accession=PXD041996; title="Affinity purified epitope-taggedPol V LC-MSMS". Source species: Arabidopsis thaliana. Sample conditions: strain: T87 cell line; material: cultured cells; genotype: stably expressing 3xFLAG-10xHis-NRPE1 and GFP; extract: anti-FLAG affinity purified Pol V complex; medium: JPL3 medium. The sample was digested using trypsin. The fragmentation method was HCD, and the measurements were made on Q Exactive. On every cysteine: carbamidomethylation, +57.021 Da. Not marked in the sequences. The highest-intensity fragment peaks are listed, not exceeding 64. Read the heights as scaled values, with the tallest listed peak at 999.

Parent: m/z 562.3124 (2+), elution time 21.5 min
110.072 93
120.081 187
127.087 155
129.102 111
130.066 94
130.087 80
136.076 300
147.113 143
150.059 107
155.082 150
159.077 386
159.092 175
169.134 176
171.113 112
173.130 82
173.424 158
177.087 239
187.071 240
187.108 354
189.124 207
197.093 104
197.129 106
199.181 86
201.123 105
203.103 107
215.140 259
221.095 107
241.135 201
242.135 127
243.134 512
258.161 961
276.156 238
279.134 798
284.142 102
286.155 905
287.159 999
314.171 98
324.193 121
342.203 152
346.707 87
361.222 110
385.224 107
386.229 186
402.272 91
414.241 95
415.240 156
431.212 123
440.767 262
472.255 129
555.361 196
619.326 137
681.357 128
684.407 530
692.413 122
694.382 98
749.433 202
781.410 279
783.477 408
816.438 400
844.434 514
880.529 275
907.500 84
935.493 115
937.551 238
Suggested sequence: DAGPVERPILG (secure)
Elemental formula: C49H82N14O16
Matched intensity: 21%
Bonds covered: 6 of 10
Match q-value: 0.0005
Organism: Arabidopsis thaliana
Precursor neutral mass: 1122.610 Da
Cleavage: one end was not made by the enzyme
Marked peaks: {"684.41": "y6", "783.48": "y7", "159.08": "a2", "880.53": "y8", "440.77": "y8^2", "187.07": "b2", "937.55": "y9", "189.12": "y2", "555.36": "y5", "935.49": "b9", "171.11": "y2-H2O", "907.50": "a9"}